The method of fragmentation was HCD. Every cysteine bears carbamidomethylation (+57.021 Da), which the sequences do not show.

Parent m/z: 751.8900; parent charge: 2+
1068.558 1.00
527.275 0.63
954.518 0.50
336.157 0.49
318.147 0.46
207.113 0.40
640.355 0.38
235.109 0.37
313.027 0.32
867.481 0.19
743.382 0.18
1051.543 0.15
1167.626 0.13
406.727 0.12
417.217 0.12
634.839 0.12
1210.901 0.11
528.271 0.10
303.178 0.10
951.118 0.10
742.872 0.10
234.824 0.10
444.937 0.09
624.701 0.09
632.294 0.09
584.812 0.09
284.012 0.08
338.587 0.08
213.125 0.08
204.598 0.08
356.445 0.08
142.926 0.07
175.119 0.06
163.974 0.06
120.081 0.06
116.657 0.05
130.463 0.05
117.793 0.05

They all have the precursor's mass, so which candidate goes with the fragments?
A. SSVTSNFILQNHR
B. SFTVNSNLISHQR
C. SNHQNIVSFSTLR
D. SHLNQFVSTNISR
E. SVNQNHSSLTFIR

Answer: B

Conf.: 99%
Fragment assignments: [(120.081, "F immonium"), (175.119, "y(1)"), (207.113, "a(2)"), (235.109, "b(2)"), (303.178, "y(2)"), (318.147, "b(3)-H2O"), (336.157, "b(3)"), (417.217, "b(4)-H2O"), (527.275, "y(4)"), (634.839, "y(11)(2+)"), (640.355, "y(5)"), (743.382, "parent-NH3(2+)"), (867.481, "y(7)"), (954.518, "y(8)"), (1068.558, "y(9)"), (1167.626, "y(10)")]